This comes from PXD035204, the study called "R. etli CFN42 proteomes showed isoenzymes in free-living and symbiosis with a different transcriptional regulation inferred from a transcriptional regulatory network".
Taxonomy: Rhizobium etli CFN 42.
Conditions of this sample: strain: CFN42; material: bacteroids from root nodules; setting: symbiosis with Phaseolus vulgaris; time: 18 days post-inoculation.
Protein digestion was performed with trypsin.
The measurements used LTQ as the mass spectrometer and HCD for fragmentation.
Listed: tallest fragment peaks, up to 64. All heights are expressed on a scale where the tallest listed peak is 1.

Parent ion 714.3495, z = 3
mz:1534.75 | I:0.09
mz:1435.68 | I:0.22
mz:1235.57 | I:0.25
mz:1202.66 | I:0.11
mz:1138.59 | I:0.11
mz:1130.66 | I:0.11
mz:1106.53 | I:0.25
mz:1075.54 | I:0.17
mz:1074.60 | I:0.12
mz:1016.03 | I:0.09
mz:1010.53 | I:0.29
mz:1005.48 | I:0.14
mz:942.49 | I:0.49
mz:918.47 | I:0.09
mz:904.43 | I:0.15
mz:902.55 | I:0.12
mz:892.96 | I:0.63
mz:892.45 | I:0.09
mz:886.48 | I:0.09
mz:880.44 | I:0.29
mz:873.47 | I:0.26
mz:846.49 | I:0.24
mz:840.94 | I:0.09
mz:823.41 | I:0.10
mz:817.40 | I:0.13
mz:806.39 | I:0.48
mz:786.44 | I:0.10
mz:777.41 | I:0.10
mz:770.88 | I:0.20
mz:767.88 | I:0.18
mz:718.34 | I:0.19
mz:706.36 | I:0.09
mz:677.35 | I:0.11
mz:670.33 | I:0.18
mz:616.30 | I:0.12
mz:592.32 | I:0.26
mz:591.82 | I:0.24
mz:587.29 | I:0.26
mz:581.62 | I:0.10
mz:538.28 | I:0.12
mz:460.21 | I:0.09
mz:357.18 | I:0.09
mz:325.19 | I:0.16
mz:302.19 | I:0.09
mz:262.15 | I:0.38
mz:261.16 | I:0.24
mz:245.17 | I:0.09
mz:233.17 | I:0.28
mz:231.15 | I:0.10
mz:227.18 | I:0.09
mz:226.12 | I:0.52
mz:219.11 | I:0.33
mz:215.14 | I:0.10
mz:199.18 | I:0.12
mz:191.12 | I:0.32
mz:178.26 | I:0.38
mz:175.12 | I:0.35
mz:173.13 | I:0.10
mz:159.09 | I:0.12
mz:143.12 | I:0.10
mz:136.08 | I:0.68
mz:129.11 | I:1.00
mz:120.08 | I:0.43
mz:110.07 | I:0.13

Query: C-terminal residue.
That is arginine (R).

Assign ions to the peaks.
[(136.08, "immonium Y"), (120.08, "immonium F"), (262.15, "y2"), (175.12, "y1"), (219.11, "b2"), (191.12, "a2"), (880.44, "y16++"), (587.29, "y16+++"), (1235.57, "y11"), (1106.53, "y10"), (1435.68, "y13"), (718.34, "y13++"), (767.88, "y14++"), (670.33, "y6"), (325.19, "internal PQV"), (904.43, "y8"), (1005.48, "y9"), (110.07, "immonium H"), (817.40, "y7"), (823.41, "y15-NH3++"), (706.36, "b6"), (1534.75, "y14")]

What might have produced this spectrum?
- AFYPQVSIETTSFGHVDSR [0.99]